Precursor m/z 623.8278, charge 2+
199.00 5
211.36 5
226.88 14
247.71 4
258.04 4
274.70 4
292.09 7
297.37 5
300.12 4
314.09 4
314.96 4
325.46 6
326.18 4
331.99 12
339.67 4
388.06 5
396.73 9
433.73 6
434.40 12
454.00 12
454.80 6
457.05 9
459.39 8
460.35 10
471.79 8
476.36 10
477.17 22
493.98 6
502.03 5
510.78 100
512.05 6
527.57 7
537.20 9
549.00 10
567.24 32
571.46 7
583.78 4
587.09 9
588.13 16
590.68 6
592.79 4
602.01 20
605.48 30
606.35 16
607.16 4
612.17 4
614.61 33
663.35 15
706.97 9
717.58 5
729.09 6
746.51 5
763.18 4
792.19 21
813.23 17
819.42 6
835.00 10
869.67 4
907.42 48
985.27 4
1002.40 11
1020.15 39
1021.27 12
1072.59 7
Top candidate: LLLDENDKMR
P(correct): 0.99
Next best: none
Mods: none | Formula: C52H91N15O18S | Monoisotopic mass: 1245.6387 Da | Precursor error: +1.9 ppm | Share of listed intensity explained: 52% | Bonds covered: 7 of 9 | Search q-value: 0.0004 | Stretches of unproven order: K8-R10
Peaks accounted for: 199.00 (a2+), 226.88 (b2+), 331.99 (y5++), 396.73 (y6++), 454.00 (y7++), 510.78 (y8++), 549.00 (y4+), 567.24 (y9++), 614.61 (precursor-H2O++), 663.35 (y5+), 792.19 (y6+), 813.23 (b7+), 907.42 (y7+), 1002.40 (y8-H2O+), 1020.15 (y8+), 1021.27 (y8+ isotope)

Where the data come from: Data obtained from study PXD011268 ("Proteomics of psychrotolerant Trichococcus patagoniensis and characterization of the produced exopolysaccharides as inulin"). The biological source of the sample is Trichococcus patagoniensis. Conditions of this sample: strain: DSM 18806T; material: cells; treatment: growth at 30 °C; extract: French press lysate, in-gel tryptic digest; fraction: gel slice a. The peptides come from proteins digested with trypsin. Setup: LTQ Orbitrap, CID. Fragment m/z values are accurate only to about 0.5.